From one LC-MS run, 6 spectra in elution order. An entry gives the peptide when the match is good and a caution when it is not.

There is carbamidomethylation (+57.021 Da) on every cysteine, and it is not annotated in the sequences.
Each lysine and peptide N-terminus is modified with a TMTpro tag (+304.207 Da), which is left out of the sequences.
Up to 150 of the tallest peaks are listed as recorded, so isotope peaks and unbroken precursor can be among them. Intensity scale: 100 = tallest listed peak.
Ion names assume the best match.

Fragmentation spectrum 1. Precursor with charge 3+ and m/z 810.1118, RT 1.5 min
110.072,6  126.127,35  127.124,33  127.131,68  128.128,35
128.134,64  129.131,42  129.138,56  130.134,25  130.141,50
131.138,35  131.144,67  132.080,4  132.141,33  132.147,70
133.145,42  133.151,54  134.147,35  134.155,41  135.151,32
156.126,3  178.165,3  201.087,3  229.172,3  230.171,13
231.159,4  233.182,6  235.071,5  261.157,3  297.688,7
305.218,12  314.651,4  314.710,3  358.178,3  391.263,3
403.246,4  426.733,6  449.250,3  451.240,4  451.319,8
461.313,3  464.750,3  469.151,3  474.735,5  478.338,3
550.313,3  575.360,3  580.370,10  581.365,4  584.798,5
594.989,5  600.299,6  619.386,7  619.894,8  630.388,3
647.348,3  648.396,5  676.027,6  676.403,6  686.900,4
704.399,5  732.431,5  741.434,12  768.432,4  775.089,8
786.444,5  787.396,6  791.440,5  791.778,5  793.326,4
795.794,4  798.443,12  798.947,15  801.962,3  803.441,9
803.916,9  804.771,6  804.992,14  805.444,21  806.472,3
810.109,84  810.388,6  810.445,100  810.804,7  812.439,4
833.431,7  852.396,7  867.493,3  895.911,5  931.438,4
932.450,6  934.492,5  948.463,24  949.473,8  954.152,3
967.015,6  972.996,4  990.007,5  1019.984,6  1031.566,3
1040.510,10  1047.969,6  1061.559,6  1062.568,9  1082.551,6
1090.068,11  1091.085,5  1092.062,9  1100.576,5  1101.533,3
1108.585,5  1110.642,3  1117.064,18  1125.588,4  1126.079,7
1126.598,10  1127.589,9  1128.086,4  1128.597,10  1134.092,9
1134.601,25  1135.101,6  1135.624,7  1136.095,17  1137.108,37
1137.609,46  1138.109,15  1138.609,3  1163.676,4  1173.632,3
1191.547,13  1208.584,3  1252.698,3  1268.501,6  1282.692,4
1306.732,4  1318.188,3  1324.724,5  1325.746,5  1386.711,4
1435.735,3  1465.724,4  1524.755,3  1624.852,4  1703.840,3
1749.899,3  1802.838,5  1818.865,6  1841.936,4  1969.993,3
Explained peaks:
126.127 reporter ion
127.124 reporter ion
127.131 reporter ion
128.128 reporter ion
128.134 reporter ion
129.131 reporter ion
129.138 reporter ion
130.134 reporter ion
130.141 reporter ion
131.138 reporter ion
131.144 reporter ion
132.141 reporter ion
132.147 reporter ion
133.145 reporter ion
133.151 reporter ion
134.147 reporter ion
134.155 reporter ion
135.151 reporter ion
231.159 b1^2
403.246 y4^2
451.319 y1
461.313 b1
474.735 b5^2
575.360 b2
580.370 y2
619.386 y5^2
676.403 y6^2
704.399 b3
732.431 y7-17^2
798.443 y8^2
798.947 y8^2 isotope
803.916 b8-17^2
805.444 a4
810.109 p^3
810.445 p^3 isotope
812.439 b8^2
833.431 b4
931.438 b5-17
948.463 b5
949.473 b5 isotope
1191.547 b7
1703.840 b9-17
Proposed peptide: RNEEDENKPQEK (high, 99%)

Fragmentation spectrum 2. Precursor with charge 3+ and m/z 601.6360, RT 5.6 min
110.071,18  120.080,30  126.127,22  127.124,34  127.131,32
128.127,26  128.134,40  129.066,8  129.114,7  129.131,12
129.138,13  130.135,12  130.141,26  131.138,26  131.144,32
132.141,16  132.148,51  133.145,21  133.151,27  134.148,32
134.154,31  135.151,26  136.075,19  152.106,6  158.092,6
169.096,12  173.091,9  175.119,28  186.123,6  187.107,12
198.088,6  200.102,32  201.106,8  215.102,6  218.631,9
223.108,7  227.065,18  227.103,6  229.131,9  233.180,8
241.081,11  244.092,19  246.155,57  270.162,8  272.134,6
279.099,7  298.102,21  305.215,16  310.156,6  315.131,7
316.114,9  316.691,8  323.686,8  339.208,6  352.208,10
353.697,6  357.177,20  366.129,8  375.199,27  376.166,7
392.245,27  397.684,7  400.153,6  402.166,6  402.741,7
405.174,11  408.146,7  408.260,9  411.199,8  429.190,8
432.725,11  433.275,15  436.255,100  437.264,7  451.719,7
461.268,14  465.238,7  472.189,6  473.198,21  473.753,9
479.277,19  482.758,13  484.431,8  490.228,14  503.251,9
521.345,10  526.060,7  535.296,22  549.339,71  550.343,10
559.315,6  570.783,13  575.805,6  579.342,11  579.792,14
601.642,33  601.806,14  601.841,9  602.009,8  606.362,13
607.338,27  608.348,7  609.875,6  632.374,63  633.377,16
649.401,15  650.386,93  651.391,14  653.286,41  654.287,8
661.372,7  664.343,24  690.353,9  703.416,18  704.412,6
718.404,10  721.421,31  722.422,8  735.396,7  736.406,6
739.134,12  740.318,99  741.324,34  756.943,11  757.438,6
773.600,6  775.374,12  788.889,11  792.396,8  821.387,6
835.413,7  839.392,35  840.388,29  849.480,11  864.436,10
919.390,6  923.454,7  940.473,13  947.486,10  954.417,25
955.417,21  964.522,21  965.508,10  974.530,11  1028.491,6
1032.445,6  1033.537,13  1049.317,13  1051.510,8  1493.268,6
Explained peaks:
126.127 reporter ion
127.124 reporter ion
127.131 reporter ion
128.127 reporter ion
128.134 reporter ion
129.114 R immonium
129.131 reporter ion
129.138 reporter ion
130.135 reporter ion
130.141 reporter ion
131.138 reporter ion
131.144 reporter ion
132.141 reporter ion
132.148 reporter ion
133.145 reporter ion
133.151 reporter ion
134.148 reporter ion
134.154 reporter ion
135.151 reporter ion
136.075 Y immonium
158.092 y1-17
169.096 VS-18 internal
173.091 TA internal
175.119 y1
187.107 VS internal
200.102 AQ internal
201.106 AQ internal isotope
215.102 DV internal
229.131 y2-17
244.092 QD internal
246.155 y2
279.099 YD internal
298.102 DEA-18 internal
305.215 whole tag
315.131 AQD internal
316.114 DEA internal
366.129 SYD internal
375.199 y3
408.260 a1
411.199 y7-18^2
436.255 b1
473.198 y4-17
490.228 y4
521.345 a2
549.339 b2
550.343 b2 isotope
632.374 b3-18
633.377 b3-18 isotope
650.386 b3
651.391 b3 isotope
653.286 y5
654.287 y5 isotope
703.416 b4-18
721.421 b4
722.422 b4 isotope
740.318 y6
741.324 y6 isotope
821.387 y7-18
839.392 y7
840.388 y7 isotope
849.480 b5
947.486 b6-17
954.417 y8
955.417 y8 isotope
964.522 b6
Proposed peptide: MLTAQDVSYDEAR (high, 99%)

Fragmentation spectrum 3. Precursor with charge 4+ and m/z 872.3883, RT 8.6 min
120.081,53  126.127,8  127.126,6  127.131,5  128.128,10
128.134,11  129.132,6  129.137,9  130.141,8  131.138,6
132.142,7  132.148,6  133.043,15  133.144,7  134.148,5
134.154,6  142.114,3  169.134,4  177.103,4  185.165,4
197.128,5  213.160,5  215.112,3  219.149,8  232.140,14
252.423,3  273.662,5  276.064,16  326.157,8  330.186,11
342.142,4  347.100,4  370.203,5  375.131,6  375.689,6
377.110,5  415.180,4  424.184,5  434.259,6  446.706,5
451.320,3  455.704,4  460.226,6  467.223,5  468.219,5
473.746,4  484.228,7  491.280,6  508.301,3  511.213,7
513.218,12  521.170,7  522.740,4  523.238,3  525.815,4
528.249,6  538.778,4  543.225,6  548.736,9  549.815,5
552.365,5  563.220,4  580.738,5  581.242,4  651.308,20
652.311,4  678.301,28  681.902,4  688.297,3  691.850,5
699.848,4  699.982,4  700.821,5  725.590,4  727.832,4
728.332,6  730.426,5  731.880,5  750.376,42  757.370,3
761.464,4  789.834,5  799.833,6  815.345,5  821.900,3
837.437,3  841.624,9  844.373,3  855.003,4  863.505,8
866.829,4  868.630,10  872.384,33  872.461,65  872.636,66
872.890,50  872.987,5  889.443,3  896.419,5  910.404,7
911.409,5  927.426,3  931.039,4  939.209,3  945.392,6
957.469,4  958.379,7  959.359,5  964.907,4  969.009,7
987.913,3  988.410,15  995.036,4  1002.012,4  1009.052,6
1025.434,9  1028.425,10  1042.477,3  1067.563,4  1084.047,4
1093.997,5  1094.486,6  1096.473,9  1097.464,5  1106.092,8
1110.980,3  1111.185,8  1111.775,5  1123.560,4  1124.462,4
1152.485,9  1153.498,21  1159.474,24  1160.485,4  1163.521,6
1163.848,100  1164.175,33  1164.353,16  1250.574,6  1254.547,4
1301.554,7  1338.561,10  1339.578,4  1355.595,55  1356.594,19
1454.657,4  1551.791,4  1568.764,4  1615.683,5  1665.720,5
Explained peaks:
120.081 F immonium
126.127 reporter ion
127.126 reporter ion
127.131 reporter ion
128.128 reporter ion
128.134 reporter ion
129.132 reporter ion
129.137 reporter ion
130.141 reporter ion
131.138 reporter ion
132.142 reporter ion
132.148 reporter ion
133.043 C(cam) immonium
133.144 reporter ion
134.148 reporter ion
134.154 reporter ion
215.112 y2-17
232.140 y2
347.100 CDA internal
375.131 VCD internal
377.110 DTC internal
434.259 b1
484.228 y4
491.280 b2
543.225 y9-17^2
651.308 b3
652.311 b3 isotope
678.301 y12^2
727.832 y13^2
728.332 y13^2 isotope
750.376 b4
872.384 p^4
872.636 p^4 isotope
872.890 p^4 2nd isotope
910.404 b5
911.409 b5 isotope
987.913 y18^2
1025.434 b6
1093.997 y20^2
1096.473 b7
1153.498 b8
1159.474 y10
1160.485 y10 isotope
1338.561 y12-17
1355.595 y12
1356.594 y12 isotope
1454.657 y13
Proposed peptide: EGCVCDAGFVLSGDTCVPVGQCGCLHDGR (high, 99%)

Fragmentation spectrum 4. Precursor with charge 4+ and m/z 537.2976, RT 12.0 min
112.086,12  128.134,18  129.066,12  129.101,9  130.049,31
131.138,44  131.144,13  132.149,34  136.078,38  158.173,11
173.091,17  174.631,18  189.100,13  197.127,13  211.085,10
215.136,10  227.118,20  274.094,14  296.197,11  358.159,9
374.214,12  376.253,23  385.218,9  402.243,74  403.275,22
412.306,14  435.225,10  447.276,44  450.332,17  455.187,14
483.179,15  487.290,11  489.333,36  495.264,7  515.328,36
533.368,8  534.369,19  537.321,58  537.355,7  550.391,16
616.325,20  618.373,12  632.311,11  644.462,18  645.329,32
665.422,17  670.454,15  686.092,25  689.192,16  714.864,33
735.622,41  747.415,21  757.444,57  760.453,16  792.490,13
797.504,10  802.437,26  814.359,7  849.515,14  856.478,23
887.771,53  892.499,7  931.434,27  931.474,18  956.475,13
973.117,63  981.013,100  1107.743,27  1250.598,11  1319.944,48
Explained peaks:
112.086 R-17 immonium
128.134 reporter ion
131.138 reporter ion
131.144 reporter ion
132.149 reporter ion
376.253 b1
385.218 y4-17
402.243 y4
489.333 b2
515.328 y5
618.373 b3
747.415 b4
802.437 y8
Proposed peptide: ALEEQNELLSAELGGLR (fairly high, 90%)

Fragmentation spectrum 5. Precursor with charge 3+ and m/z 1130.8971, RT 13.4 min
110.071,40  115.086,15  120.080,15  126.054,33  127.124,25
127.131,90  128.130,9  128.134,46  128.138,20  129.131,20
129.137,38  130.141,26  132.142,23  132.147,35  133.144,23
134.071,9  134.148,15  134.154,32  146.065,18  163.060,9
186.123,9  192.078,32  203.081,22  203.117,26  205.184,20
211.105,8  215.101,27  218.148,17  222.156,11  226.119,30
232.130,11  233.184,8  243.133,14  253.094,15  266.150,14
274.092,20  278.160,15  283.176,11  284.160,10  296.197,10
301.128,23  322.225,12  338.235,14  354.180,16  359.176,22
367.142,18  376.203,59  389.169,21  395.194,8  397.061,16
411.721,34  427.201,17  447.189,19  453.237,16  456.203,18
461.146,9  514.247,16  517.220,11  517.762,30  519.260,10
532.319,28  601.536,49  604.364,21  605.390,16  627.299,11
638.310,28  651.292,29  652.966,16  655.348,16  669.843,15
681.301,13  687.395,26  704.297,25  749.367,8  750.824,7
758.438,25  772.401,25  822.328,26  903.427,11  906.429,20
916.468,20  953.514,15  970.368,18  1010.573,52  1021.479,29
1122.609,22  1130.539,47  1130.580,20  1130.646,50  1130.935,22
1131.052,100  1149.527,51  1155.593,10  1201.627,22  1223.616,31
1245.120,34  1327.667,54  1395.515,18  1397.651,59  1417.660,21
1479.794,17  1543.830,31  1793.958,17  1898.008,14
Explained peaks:
127.124 reporter ion
127.131 reporter ion
128.130 reporter ion
128.134 reporter ion
128.138 reporter ion
129.131 reporter ion
129.137 reporter ion
130.141 reporter ion
132.142 reporter ion
132.147 reporter ion
133.144 reporter ion
134.148 reporter ion
134.154 reporter ion
266.150 y5^2
604.364 b3
749.367 y7
758.438 b5-64
903.427 y9
906.429 y18-18^2
1417.660 y14
1543.830 b12-18
Proposed peptide: AEVM(+15.99)APDVEVSLPSVETDVQAPGSMLDGAR (low, 60%) or something else (low, 40%)

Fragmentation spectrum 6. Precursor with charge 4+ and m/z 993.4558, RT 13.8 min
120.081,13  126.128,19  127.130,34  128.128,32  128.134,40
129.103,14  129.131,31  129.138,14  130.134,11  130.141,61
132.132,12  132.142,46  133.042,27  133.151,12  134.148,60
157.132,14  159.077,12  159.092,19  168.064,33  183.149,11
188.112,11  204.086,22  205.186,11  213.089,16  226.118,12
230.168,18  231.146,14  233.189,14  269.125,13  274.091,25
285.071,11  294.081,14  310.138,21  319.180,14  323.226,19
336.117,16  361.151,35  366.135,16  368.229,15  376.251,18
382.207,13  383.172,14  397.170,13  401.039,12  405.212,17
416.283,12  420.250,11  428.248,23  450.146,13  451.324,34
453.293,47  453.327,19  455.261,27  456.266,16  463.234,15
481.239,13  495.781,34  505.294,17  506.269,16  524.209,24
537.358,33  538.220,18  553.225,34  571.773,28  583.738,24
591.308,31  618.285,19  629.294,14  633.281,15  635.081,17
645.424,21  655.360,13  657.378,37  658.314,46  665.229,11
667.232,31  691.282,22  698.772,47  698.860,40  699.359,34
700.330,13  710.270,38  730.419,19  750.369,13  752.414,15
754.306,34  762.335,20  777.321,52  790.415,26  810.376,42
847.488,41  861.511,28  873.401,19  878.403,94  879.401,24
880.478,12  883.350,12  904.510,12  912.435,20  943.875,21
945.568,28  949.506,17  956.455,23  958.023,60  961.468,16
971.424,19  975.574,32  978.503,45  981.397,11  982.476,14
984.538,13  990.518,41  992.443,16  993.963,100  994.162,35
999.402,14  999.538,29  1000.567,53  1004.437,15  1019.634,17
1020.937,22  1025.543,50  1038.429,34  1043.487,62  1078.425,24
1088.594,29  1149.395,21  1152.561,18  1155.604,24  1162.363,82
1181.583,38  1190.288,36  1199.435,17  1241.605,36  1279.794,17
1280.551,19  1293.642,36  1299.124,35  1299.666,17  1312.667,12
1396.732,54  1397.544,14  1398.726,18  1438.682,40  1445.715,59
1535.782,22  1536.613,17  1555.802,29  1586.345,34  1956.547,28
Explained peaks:
120.081 F immonium
126.128 reporter ion
127.130 reporter ion
128.128 reporter ion
128.134 reporter ion
129.131 reporter ion
129.138 reporter ion
130.134 reporter ion
130.141 reporter ion
132.142 reporter ion
133.042 C(cam) immonium
133.151 reporter ion
134.148 reporter ion
376.251 b1
505.294 b2
506.269 y4
698.860 y13^2
699.359 y13^2 isotope
878.403 b5
879.401 b5 isotope
1000.567 y9
1038.429 b6
1181.583 y22^2
1299.666 y12
1396.732 y13
Proposed peptide: AEDEECENDGVGGNLLCSYGTPPDSPGNLLSFPR (fairly high, 90%)

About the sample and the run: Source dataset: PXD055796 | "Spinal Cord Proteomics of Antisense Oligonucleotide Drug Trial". Sample source (organism): Homo sapiens. Recorded for this sample: run type: fraction series; material: spinal cord tissue; extract: high-pH reversed-phase peptide fraction; fraction: 57. Peptides were generated by digestion with trypsin. Spectra were recorded on Orbitrap Astral using HCD fragmentation.